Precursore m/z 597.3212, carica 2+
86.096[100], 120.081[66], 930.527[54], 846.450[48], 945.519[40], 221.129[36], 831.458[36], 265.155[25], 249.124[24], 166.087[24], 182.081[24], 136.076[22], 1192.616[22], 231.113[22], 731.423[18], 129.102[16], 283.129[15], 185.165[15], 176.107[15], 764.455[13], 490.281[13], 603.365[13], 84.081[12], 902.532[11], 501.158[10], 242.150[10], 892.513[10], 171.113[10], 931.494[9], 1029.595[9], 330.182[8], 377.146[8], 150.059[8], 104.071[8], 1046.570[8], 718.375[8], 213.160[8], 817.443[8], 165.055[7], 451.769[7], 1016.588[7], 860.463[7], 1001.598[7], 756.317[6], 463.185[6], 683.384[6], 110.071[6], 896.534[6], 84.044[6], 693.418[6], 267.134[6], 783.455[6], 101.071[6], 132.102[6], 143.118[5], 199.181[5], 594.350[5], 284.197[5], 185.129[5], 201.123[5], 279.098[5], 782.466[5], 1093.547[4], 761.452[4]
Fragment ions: y1 at 150.059, y4 at 490.281, y5 at 603.365, y6 at 731.423, y7 at 846.450, y8 at 945.519, y9 at 1046.570, b2 at 249.124, b7 at 860.463, b8 at 931.494, b2-H2O at 231.113, b3-H2O at 330.182, a2 at 221.129, int(AI) at 185.129, int(TV) at 201.123, int(QI) at 242.150, immonium Q-NH3 at 84.044, immonium L/I at 86.096, immonium Q at 101.071, immonium F at 120.081
Top candidate: FTVDQIRAIM (99%)
Calculated monoisotopic mass: 1192.6274 Da
Mass error: +0.3 ppm
Backbone bonds with an ion: 9 of 9
Precursor neutral mass: 1192.628 Da
Order not fixed by the main ion series: none

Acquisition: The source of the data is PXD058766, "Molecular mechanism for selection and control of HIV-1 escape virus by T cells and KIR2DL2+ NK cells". Species listed for the study: Homo sapiens and Human immunodeficiency virus 1. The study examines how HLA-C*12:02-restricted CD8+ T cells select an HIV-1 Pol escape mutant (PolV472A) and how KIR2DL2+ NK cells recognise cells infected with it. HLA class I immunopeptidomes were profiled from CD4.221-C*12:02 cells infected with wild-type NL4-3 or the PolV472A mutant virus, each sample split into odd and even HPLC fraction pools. HLA class I-peptide complexes immunoprecipitated with W6/32 from infected cells, acid-eluted, RP-HPLC pre-fractionated into odd/even pools; nanoLC C18 60 min gradient, Q Exactive HF-X DDA, HCD. Sample conditions: strain: CD4.221-C*12:02; material: B lymphoblastoid cells; treatment: HIV-1 NL4-3 PolV472A infection; genotype: virus Pol V472A mutant; time: 3 days post infection; extract: HLA class I peptides (W6/32 immunoprecipitation); fraction: even fraction pool. No protease was added before measurement.